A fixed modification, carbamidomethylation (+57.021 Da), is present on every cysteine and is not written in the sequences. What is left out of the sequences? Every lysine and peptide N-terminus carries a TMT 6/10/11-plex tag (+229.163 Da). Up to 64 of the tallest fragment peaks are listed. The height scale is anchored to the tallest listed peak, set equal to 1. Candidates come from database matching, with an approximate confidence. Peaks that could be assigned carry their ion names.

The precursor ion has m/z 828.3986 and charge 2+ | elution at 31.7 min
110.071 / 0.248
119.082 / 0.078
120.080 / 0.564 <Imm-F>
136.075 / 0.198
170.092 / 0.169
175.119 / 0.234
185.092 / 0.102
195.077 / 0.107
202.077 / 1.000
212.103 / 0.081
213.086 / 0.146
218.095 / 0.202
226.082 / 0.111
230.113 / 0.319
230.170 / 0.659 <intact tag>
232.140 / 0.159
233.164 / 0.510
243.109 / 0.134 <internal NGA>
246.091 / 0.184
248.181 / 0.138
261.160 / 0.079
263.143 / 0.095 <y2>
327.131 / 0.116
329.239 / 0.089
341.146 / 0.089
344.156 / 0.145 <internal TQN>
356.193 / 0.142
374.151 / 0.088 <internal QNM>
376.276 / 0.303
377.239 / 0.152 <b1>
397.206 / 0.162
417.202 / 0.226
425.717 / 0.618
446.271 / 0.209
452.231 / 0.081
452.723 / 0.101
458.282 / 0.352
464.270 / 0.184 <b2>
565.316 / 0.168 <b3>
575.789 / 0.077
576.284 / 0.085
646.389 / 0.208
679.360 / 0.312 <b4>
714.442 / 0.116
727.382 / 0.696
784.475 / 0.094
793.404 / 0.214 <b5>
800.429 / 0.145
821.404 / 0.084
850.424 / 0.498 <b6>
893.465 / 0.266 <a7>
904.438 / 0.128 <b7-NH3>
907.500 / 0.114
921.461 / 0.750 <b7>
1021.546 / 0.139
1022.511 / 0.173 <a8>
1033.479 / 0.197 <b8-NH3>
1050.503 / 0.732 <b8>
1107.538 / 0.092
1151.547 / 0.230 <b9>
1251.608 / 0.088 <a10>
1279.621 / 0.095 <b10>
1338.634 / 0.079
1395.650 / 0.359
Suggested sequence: FSTNNGAETQNML
Probability correct: 99%
Could also be: none
Formula: C66[13C]4H111N18[15N]O25S
Monoisotopic mass: 1654.7824 Da
Precursor mass error: +0.2 ppm
Share of listed intensity explained: 40%
Bonds covered: 11 of 12
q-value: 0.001
Protein: Efflux RND transporter periplasmic adaptor subunit (EU348_15830, A0A411DQB9)
Position in protein: 272-284
Neutral mass: 1654.783 Da
Residues whose order the peaks leave open: M12-L13

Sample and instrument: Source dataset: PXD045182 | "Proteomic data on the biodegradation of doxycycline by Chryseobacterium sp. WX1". The sample analysed here came from Chryseobacterium sp. P567. Proteolytic enzyme: trypsin. Fragmentation by HCD; spectra measured on Orbitrap Exploris 480.